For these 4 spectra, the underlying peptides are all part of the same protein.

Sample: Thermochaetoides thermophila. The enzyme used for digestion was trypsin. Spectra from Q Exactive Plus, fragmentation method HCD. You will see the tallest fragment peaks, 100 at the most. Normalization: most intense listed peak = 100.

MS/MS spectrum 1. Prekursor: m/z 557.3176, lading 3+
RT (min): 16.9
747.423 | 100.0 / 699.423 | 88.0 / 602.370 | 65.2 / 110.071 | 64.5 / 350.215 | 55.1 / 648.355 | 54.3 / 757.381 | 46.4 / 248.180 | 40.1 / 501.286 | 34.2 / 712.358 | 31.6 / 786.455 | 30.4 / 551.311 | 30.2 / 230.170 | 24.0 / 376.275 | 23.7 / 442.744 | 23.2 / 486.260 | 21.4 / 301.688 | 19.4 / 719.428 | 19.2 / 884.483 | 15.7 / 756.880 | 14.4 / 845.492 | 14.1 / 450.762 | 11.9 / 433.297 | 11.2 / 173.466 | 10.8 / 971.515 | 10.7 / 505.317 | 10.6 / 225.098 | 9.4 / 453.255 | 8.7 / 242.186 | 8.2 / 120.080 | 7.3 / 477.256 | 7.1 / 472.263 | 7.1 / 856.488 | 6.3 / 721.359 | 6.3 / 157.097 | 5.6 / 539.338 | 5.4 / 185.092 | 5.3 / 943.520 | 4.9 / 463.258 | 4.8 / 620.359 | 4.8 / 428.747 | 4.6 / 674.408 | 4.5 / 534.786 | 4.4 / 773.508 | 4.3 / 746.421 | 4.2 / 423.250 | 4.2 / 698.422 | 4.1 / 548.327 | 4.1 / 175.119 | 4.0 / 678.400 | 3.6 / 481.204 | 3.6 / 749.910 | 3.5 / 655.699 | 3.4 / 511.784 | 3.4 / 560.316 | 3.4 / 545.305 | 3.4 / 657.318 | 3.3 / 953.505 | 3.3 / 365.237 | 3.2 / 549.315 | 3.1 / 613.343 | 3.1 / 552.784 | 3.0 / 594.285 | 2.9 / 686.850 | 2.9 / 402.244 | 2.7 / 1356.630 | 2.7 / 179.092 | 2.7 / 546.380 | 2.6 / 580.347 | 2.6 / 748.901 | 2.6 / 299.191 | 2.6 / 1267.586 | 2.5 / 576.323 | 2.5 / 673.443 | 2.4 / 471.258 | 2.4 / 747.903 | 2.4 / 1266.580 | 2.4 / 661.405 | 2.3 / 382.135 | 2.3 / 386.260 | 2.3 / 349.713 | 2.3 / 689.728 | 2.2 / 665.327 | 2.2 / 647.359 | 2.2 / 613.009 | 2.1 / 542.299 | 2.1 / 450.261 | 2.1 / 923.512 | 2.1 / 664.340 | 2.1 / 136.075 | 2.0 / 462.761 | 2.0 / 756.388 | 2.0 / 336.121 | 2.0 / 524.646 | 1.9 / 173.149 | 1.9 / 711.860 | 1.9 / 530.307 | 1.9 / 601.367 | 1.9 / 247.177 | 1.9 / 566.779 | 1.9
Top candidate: (tmt)-GVDFVHSPPQ(deam)K(tmt) (confidence 90%)
Peak annotations:
110.07: imm. H
120.08: imm. F
157.10: SP-CO internal
185.09: SP internal
225.10: HS internal
230.17: cleaved tag
301.69: y3++
350.22: y4++
376.28: y1
386.26: b2
442.74: b6++
453.26: y6-H2O++
477.26: b7-H2O++
486.26: b7++
501.29: b3
505.32: y2
534.79: b8++
551.31: prec-H2O+++
576.32: y8-H2O++
602.37: y3
620.36: a4
648.36: b4
699.42: y4
719.43: a5
747.42: b5
786.46: y5
856.49: a6
884.48: b6
923.51: y6
943.52: a7
953.51: b7-H2O
971.52: b7

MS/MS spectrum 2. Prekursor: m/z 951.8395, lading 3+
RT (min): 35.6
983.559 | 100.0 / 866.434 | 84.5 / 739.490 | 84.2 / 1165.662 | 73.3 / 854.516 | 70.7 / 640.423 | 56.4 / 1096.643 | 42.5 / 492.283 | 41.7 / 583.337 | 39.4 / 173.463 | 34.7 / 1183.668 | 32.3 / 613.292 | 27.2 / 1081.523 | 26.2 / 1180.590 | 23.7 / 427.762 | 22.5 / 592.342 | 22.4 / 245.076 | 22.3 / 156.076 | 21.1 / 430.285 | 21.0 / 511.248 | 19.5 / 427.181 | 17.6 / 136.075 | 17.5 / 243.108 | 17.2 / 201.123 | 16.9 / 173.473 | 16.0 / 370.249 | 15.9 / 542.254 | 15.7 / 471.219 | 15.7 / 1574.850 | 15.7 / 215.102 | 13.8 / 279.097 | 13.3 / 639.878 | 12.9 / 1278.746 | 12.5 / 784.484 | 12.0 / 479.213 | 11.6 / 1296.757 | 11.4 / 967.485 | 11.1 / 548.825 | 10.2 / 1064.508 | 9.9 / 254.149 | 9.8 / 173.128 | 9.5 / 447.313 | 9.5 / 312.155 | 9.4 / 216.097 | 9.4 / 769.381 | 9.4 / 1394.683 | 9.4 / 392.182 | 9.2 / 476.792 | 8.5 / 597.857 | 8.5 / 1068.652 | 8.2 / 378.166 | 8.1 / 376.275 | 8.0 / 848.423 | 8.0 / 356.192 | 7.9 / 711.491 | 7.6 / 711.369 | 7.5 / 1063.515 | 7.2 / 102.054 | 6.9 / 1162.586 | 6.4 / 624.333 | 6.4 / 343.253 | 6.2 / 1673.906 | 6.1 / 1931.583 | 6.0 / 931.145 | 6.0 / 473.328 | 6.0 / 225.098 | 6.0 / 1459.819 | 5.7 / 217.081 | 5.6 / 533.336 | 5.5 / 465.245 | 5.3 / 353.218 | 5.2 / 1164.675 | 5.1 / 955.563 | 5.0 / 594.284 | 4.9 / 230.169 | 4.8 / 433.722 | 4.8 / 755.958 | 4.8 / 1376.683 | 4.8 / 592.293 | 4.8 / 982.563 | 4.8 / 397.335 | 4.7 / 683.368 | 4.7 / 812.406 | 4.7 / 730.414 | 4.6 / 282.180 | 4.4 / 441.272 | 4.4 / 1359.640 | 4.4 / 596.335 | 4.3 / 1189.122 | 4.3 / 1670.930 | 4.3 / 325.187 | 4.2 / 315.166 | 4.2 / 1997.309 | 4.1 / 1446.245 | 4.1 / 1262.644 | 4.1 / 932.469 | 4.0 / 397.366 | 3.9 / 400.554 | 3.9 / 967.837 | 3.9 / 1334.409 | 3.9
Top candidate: (tmt)-LSPLVDELSLYDVVNTPGVAADLSH (confidence 99%)
Peak annotations:
102.05: imm. E
136.08: imm. Y
156.08: y1
173.13: LS-CO internal
201.12: LS internal
215.10: VD internal
216.10: NT internal
217.08: DE-CO internal
225.10: y2-H2O
230.17: cleaved tag
243.11: y2
245.08: DE internal
254.15: PGV internal
279.10: YD internal
315.17: VNT internal
325.19: PGVA internal
343.25: b1
356.19: y3
378.17: YDV internal
392.18: LYD internal
430.29: b2
433.72: y9++
471.22: y4
479.21: SLYD internal
511.25: PGVAAD internal
542.25: y5
613.29: y6
640.42: b4
711.49: a5
739.49: b5
769.38: y8
848.42: y9-H2O
854.52: b6
866.43: y9
955.56: a7
967.49: y10
983.56: b7
1063.52: y11-H2O
1068.65: a8
1081.52: y11
1096.64: b8
1162.59: y12-H2O
1165.66: b9-H2O
1180.59: y12
1183.67: b9
1262.64: y13-NH3
1278.75: b10-H2O
1296.76: b10
1376.68: y14-H2O
1394.68: y14
1459.82: b11
1574.85: b12
1673.91: b13

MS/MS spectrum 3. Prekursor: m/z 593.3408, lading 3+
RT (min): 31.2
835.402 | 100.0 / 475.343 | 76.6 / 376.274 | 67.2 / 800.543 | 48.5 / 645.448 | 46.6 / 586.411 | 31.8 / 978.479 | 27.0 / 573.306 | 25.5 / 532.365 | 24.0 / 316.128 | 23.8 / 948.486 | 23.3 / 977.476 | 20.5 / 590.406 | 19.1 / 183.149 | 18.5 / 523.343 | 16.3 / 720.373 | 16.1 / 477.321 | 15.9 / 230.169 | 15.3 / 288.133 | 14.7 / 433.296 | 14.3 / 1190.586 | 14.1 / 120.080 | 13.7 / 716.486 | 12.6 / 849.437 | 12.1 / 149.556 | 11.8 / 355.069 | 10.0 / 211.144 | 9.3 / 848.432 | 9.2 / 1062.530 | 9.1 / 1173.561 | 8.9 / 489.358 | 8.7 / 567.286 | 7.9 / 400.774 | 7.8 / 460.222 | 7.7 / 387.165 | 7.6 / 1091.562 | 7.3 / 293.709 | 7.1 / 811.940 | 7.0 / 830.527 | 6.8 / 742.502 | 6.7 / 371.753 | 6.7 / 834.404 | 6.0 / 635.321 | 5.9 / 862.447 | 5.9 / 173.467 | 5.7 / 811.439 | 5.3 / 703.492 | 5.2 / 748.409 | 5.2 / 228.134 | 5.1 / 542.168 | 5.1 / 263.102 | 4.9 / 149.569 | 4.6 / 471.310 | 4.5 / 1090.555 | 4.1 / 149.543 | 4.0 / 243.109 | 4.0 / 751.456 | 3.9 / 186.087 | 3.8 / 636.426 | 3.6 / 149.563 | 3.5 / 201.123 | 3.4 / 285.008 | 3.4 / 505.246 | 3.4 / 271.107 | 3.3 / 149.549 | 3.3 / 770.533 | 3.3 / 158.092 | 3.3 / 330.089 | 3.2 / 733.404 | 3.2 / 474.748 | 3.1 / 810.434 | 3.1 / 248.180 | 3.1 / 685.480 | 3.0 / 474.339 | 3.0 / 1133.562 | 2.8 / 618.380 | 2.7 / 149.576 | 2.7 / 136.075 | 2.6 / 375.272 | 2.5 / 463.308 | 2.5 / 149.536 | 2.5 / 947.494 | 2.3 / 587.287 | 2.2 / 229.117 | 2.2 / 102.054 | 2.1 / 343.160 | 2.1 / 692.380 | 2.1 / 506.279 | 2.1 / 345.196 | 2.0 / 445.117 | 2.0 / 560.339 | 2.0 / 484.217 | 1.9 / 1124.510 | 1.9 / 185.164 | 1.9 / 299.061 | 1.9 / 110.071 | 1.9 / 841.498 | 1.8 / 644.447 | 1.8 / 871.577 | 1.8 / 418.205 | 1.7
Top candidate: (tmt)-DDLFN(deam)INAGIVK(tmt) (confidence 99%)
Peak annotations:
120.08: imm. F
158.09: NA-CO internal
186.09: NA internal
201.12: DL-CO internal
228.13: IN internal
229.12: DL internal
230.17: cleaved tag
243.11: NAG internal
263.10: FN(deam) internal
343.16: N(deam)IN internal
345.20: b1
376.27: y1
460.22: b2
475.34: y2
573.31: b3
645.45: y4
692.38: a4
716.49: y5
720.37: b4
830.53: y6
835.40: b5
948.49: b6
1062.53: b7
1133.56: b8
1173.56: b9-NH3
1190.59: b9

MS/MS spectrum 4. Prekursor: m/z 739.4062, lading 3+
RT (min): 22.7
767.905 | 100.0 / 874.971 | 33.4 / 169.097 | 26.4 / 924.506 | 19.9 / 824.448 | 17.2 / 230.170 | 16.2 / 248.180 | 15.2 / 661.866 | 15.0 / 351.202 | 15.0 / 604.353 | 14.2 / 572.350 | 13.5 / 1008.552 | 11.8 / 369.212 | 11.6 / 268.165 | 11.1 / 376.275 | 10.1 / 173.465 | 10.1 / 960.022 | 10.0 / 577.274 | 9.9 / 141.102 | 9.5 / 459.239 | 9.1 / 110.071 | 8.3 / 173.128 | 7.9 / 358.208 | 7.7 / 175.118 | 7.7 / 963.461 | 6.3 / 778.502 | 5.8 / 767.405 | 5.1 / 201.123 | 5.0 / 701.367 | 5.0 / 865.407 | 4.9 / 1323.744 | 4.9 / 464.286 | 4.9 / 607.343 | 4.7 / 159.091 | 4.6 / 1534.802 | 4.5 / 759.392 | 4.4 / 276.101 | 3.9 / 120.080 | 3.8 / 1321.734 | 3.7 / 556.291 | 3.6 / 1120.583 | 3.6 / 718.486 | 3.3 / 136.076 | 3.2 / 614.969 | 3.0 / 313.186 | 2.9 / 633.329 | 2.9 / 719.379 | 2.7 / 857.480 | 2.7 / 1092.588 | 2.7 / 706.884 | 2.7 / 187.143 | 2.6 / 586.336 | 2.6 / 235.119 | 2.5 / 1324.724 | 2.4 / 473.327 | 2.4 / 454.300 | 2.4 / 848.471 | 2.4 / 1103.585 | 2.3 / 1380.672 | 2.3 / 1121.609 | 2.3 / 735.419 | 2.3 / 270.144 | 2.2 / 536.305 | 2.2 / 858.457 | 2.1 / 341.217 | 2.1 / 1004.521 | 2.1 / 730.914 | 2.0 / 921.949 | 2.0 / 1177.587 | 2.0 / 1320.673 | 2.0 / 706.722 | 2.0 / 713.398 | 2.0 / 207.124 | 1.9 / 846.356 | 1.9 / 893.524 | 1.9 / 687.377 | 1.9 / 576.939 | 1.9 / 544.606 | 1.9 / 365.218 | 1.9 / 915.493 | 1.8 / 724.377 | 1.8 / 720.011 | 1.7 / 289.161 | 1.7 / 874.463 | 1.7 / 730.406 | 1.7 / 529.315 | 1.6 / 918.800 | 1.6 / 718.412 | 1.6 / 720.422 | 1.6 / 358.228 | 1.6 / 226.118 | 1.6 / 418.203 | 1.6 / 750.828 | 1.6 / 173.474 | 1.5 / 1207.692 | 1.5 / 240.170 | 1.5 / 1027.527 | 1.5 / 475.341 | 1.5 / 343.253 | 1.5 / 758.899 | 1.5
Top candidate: VTPAVTIPDDK(tmt)YDALVNR (confidence 99%)
Peak annotations:
136.08: imm. Y
141.10: PA-CO internal
169.10: PA internal
173.13: a2
175.12: y1
201.12: b2
230.17: cleaved tag
268.17: PAV internal
270.14: TPA internal
289.16: y2
341.22: a4
351.20: b4-H2O
369.21: b4
572.35: y5
604.35: y8++
661.87: y9++
687.38: y6
719.38: y10++
758.90: y11-H2O++
759.39: y11-NH3++
767.91: y11++
824.45: y12++
858.46: b14++
874.97: y13++
915.49: y14-H2O++
924.51: y14++
960.02: y15++
963.46: PDDK(tmt)YD internal
1008.55: y16++
1207.69: y8
1534.80: y11

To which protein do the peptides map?
Malate dehydrogenase (CTHT_0070260, G0SHJ7, Chaetomium thermophilum).

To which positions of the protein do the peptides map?
LSPLVDELSLYDVVNTPGVAADLSH (23-47), DDLFNINAGIVK (89-100), VTPAVTIPDDKYDALVNR (191-208), GVDFVHSPPQK (320-330).

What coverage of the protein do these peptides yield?
20% of the sequence (66 out of 330 residues).